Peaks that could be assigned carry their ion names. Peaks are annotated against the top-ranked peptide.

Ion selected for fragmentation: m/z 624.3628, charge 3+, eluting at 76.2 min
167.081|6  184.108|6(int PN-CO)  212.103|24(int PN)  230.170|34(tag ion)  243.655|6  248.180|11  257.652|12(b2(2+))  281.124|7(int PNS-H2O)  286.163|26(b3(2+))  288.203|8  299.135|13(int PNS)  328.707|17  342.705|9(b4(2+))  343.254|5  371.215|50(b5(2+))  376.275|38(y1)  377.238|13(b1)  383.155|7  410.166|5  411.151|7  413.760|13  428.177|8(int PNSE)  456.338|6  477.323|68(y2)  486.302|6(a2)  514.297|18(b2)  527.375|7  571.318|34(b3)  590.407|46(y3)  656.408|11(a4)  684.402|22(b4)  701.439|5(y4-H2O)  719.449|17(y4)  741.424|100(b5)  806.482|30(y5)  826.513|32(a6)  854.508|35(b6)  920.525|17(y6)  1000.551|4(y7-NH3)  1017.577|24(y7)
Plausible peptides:
* [TMT6plex]-FHGLGIPNSELTK[TMT6plex] 99%
Modifications: a TMT 6/10/11-plex tag on the N-terminus and a TMT 6/10/11-plex tag on K13
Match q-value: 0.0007
Residues whose order the peaks leave open: none

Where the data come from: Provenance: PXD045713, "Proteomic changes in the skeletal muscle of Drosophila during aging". The sample was sourced from Drosophila melanogaster. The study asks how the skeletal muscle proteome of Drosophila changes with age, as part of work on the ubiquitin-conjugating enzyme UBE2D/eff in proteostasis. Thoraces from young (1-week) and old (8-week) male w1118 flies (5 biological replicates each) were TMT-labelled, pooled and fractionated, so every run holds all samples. The sample: run type: fraction series; strain: w1118; material: thorax (skeletal muscle), male; mixed conditions: age 1 week and 8 weeks; fraction: 7. The protease used was trypsin. Acquired on Orbitrap Fusion with HCD.